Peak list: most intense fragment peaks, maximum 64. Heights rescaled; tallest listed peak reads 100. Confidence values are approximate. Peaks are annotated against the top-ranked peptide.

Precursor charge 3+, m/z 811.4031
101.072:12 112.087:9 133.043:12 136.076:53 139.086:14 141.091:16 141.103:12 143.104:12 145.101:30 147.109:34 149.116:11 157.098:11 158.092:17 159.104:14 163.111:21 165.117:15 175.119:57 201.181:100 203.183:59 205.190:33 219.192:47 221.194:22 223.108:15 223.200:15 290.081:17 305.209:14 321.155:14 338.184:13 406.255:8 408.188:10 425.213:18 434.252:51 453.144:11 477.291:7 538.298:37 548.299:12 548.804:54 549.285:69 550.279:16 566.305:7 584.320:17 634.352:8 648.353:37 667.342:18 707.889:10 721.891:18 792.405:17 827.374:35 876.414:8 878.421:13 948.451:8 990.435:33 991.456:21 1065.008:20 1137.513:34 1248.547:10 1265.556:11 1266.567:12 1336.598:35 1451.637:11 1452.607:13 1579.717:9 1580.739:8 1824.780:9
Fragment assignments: 175.119 is y1, 338.184 is y2, 425.213 is y3, 538.298 is y4, 667.342 is y5, 827.374 is y6, 990.435 is y7, 1137.513 is y8, 1265.556 is y9, 1336.598 is y10, 1451.637 is y11, 434.252 is b1, 549.285 is b2, 548.804 is b4 2+, 584.320 is b5 2+, 648.353 is b6 2+, 721.891 is b7 2+, 158.092 is y1-NH3, 321.155 is y2-NH3, 408.188 is y3-NH3, 1248.547 is y9-NH3, 991.456 is y13-NH3 2+, 406.255 is a1, 290.081 is internal C(+57.02)E, 453.144 is internal YC(+57.02)E, 101.072 is imm. Q, 112.087 is imm. R-NH3, 133.043 is imm. C(cam), 136.076 is imm. Y, 1266.567 is y9 M+1
Peptide: (+304.21)-EDK(+304.21)DAQFYC(+57.02)ELSYR
Chance of being right: 99%
Modified residues: an iTRAQ 8-plex tag on the N-terminus, an iTRAQ 8-plex tag on K3 and carbamidomethylation on C9; Error: -2.7 ppm; Matched intensity: 53%; Bonds covered: 13 of 13; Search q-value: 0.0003; Source protein: Cell surface glycoprotein MUC18 (MCAM, A0A452EHK0); Species: Capra hircus; Precursor neutral mass: 2431.187 Da

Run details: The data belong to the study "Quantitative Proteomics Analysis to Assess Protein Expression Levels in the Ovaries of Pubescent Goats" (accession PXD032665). The sample material stems from Capra hircus. Enzyme: trypsin. Acquired on Q Exactive HF.